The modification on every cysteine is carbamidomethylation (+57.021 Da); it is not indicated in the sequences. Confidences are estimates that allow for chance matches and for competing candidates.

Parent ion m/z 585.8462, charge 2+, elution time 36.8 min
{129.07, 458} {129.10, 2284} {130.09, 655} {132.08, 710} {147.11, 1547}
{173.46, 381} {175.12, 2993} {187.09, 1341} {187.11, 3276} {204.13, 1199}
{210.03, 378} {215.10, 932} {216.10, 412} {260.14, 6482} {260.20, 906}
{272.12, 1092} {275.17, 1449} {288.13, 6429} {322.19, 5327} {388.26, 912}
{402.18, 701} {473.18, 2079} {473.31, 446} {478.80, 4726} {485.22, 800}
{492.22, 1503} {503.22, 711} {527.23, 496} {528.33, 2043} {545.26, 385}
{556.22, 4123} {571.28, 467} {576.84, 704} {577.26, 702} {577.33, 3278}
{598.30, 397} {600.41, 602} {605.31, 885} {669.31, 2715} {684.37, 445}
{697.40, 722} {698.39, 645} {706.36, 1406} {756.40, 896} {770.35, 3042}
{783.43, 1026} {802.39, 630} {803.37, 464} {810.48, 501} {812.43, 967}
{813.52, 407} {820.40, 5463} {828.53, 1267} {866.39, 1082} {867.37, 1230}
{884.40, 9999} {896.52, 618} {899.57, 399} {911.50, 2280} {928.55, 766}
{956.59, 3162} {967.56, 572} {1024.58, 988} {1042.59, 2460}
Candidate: KNDNVLVIAGK
Confidence in the match: secure
Other contenders: none
Theoretical neutral mass: 1169.6768 Da
Explained intensity: 22%
Bond coverage: 9 of 10
Species: Dehalococcoides mccartyi
Observed mass: 1169.678 Da
Order taken from the database: N4-V5
Matched peaks: {"129.10": "y1-H2O", "130.09": "y1-NH3", "147.11": "y1", "187.11": "y2-NH3", "204.13": "y2", "275.17": "y3", "388.26": "y4", "571.28": "b5", "576.84": "precursor-H2O(2+)", "577.33": "precursor-NH3(2+)", "600.41": "y6", "684.37": "b6", "783.43": "b7", "813.52": "y8", "896.52": "b8", "928.55": "y9", "967.56": "b9", "1024.58": "b10", "1042.59": "y10"}
Another precursor seems to contribute: DVGANKINVIK, charge 2, m/z 585.85; its peaks: b2 215.10, y2 260.20, b3 272.12, y4 473.31, b7 698.39, b8 812.43, y7 828.53, y8 899.57, b9 911.50, y9 956.59

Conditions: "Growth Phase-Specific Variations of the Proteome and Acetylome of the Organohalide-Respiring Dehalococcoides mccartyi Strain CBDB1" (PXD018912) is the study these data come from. Species of origin: Dehalococcoides mccartyi CBDB1. Recorded for this sample: strain: CBDB1; material: cells; medium: carbonate-buffered synthetic medium with acetate, hydrogen and 1,2,3-trichlorobenzene. The digestion used trypsin.